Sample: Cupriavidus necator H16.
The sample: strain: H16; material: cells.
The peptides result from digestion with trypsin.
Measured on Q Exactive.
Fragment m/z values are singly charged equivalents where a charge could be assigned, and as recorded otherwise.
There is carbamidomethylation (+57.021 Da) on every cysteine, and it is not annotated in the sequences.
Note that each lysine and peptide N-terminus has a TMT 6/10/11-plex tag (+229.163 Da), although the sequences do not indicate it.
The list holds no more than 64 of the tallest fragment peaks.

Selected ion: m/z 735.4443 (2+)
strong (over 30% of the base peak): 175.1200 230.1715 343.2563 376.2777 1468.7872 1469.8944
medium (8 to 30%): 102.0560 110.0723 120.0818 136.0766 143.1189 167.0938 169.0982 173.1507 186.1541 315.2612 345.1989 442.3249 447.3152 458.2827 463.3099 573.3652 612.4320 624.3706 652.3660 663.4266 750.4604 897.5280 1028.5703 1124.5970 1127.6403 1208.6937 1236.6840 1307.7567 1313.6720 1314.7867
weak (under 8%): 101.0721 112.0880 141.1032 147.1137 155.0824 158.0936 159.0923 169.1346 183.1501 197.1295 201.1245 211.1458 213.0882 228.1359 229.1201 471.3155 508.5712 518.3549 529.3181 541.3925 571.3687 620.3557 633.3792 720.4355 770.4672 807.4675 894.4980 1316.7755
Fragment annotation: 376.28: y(1), 463.31: y(2), 663.43: y(4), 750.46: y(5), 897.53: y(6), 1028.57: y(7), 1127.64: y(8), 343.26: b(1), 442.32: b(2), 573.37: b(3), 720.44: b(4), 807.47: b(5), 894.50: b(6), 315.26: a(1), 1469.89: precursor, 120.08: immonium F, 230.17: cleaved tag
Shortlist:
1. LVMFSSLSK (0.99)
Mods: only the fixed ones | Elemental formula: C62[13C]8H118N12[15N]2O17S | Calculated monoisotopic mass: 1468.8729 Da | Bond coverage: 8 of 8 | Protein: Aminotransferase, class I and II (H16_A2065, Q0KA06) | Location: 235-243 | Species: Cupriavidus necator | Observed mass: 1468.874 Da